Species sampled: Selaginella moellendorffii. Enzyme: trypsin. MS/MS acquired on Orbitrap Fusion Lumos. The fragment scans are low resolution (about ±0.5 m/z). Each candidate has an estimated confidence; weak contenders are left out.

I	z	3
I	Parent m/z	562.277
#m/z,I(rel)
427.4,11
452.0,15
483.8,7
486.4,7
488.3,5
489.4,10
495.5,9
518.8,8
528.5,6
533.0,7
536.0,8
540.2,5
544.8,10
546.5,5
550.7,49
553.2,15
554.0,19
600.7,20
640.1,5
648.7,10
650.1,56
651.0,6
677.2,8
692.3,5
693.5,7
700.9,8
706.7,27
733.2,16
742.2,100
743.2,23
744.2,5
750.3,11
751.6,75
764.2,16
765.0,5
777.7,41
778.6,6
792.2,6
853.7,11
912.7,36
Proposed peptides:
1. MAALVEVHNAVEMDR, probability 99%
Matched intensity: 37%
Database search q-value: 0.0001
Precursor neutral mass: 1683.809 Da
Order not fixed by the main ion series: V7-R15
Interpreted peaks: y(9)^2+ 536.0; y(10)^2+ 600.7; y(11)^2+ 650.1; y(12)^2+ 706.7; y(13)^2+ 742.2; y(14)^2+ 777.7; b(10)^2+ or y(14)^3+ 518.8